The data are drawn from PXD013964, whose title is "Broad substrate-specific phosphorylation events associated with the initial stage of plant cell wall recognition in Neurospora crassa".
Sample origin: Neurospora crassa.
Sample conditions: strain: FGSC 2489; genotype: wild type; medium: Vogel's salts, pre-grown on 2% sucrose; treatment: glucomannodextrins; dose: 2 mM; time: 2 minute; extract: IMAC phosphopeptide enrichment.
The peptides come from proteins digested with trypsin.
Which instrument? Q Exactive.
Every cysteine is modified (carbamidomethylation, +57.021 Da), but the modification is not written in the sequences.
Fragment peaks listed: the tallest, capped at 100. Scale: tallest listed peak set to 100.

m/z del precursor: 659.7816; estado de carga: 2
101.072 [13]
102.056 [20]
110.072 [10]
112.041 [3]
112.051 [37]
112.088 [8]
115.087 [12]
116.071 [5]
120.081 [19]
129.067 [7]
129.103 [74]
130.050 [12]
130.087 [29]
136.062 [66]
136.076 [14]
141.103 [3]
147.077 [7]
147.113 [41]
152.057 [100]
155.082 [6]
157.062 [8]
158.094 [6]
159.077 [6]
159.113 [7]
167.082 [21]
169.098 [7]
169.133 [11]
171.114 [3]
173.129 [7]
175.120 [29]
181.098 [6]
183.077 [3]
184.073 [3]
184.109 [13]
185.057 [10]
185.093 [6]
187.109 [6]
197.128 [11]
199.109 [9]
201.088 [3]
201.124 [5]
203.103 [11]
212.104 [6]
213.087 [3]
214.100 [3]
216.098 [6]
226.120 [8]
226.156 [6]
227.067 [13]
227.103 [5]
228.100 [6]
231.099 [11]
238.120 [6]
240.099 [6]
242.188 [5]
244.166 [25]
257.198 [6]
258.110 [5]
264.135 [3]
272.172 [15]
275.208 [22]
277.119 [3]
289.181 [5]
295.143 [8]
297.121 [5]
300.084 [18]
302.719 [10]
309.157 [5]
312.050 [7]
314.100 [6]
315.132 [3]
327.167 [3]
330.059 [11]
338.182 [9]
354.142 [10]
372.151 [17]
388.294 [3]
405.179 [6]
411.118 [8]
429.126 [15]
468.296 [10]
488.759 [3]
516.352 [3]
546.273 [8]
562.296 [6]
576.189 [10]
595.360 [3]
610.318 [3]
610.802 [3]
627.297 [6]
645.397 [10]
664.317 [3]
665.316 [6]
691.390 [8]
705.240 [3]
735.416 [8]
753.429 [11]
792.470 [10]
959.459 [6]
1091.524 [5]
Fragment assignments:
Q immonium: 101.072
a1+: 102.056
F immonium: 120.081
y1-H2O+: 129.103
b1+: 130.050
y1-NH3+: 130.087
y1+: 147.113
b2-H2O+: 227.067
y2-H2O+: 257.198
y2+: 275.208
b3-H3PO4+: 314.100
y3+: 388.294
FEQ internal: 405.179
b4-H3PO4+: 429.126
y8-H3PO4++: 488.759
y4+: 516.352
y9-H3PO4++: 546.273
b5-H3PO4+: 576.189
precursor-H3PO4++: 610.802
y5+: 645.397
b6-H3PO4+: 705.240
y6+: 792.470
Best hit: (ac)-SDS(ph)DFEQIKK, probability 0.95
Modified residues: acetylation on the N-terminus and phosphorylation on S3
Chemical formula: C53H84N13O24P
Calculated monoisotopic mass: 1317.5490 Da
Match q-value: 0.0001
Protein match: U2 snRNP component prp10 (NCU03042, Q7SDG6)
Species: Neurospora crassa
Observed mass: 1317.549 Da
Residues the ladder does not order: D2-D4